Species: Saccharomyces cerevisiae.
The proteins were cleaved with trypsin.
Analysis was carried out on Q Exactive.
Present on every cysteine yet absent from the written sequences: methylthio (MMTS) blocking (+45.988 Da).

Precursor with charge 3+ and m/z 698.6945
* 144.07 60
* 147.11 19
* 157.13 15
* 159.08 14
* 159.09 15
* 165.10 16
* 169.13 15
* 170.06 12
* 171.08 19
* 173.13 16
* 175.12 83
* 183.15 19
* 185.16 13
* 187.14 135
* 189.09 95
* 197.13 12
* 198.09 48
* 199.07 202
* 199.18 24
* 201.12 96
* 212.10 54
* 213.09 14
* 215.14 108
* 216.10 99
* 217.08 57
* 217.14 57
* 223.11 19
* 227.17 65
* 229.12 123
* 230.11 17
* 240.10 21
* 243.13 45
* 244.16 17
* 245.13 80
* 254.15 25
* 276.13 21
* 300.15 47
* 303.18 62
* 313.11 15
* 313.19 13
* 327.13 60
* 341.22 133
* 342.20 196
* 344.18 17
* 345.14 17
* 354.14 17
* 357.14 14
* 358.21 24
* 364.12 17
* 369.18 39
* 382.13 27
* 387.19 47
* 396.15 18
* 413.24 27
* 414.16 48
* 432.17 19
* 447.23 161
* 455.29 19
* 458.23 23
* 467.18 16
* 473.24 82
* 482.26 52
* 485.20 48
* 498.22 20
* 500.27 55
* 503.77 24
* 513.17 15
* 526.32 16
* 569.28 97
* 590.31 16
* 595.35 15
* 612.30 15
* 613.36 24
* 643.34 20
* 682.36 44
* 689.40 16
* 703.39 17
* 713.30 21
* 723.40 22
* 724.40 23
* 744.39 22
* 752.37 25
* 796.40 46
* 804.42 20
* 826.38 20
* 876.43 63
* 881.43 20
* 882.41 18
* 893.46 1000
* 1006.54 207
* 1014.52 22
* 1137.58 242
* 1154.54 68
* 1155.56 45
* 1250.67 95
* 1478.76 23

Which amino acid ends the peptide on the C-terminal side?
R, arginine.

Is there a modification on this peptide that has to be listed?
Negative.

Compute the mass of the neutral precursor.
Subtract 1.00728 from the m/z and multiply the result by 3: 2093.062 Da.

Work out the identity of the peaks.
893.46 (y7), 1137.58 (y9), 1006.54 (y8), 199.07 (b2-H2O), 342.20 (int(IDL)), 447.23 (y7^2+), 229.12 (int(ID)), 216.10 (int(QS)), 569.28 (y4), 201.12 (int(ID-CO)), 189.09 (a2), 1250.67 (y10), 175.12 (y1), 473.24 (int(DLLM)), 245.13 (int(LM)), 227.17 (int(LL)), 876.43 (y7-NH3), 303.18 (y2), 327.13 (b3-H2O), 217.08 (b2), 217.14 (int(LM-CO)), 212.10 (int(PN)), 414.16 (b4-H2O), 198.09 (int(QS-H2O)), 485.20 (b5-H2O), 387.19 (int(SAID)), 300.15 (int(AID)), 796.40 (y6), 682.36 (y5), 413.24 (int(AIDL)), 358.21 (int(LLM)), 199.18 (int(LL-CO)), 503.77 (y8^2+), 1478.76 (y12), 276.13 (y4-H2O^2+), 826.38 (b8-H2O), 455.29 (int(IDLL)), 432.17 (b4), 230.11 (int(TQ)), 345.14 (b3), 159.08 (int(SA))

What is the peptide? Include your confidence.
- DTQSAIDLLMIPNLHEQR | 0.99